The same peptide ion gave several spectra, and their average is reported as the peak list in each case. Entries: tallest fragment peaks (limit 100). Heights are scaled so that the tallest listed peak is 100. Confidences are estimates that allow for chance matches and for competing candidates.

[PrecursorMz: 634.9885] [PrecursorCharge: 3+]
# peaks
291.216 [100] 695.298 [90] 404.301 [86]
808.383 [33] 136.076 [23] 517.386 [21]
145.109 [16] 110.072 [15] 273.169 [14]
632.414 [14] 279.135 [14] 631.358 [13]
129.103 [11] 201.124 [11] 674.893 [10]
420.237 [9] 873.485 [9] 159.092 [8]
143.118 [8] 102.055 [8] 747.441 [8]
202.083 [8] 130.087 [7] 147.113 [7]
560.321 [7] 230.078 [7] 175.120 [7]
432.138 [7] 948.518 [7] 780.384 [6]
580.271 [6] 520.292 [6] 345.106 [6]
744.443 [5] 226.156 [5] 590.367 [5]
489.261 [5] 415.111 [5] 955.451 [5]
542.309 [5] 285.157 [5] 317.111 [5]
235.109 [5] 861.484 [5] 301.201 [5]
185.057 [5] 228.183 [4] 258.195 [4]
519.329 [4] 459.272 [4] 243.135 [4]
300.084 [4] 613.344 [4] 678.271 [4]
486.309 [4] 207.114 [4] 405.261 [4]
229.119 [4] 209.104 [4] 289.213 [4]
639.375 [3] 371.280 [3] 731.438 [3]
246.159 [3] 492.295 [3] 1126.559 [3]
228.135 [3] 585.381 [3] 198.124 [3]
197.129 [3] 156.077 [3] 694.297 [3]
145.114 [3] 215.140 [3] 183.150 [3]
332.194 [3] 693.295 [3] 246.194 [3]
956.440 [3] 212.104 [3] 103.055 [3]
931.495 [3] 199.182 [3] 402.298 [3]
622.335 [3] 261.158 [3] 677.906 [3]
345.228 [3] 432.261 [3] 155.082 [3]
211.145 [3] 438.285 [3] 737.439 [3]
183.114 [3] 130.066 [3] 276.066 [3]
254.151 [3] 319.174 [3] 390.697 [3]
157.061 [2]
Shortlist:
- (itraq4)-QFC(cam)DIFSNDDIIK(itraq4) (prob. 0.99)
Chemical formula: C79[13C]6H131N19[15N]2O26S; Calculated monoisotopic mass: 1901.9437 Da; Intensity explained: 58%; Bond coverage: 12 of 12
Fragment matches:
291.22	y1
695.30	b4
404.30	y2
808.38	b5
517.39	y3
145.11	whole tag
273.17	b1
632.41	y4
201.12	internal-DI-CO
420.24	b2
747.44	y5
202.08	internal-SN
230.08	internal-ND
432.14	internal-SNDD
948.52	y7
780.38	a5
580.27	b3
345.11	internal-NDD
955.45	b6
317.11	internal-SND
235.11	internal-FS
861.48	y6
678.27	b4-NH3
207.11	internal-FS-CO
229.12	internal-DI
956.44	b6 M+1
931.50	y7-NH3
261.16	internal-IF
276.07	internal-C(cam)D

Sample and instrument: Source organism: Plasmodium falciparum. Dissociation method: HCD.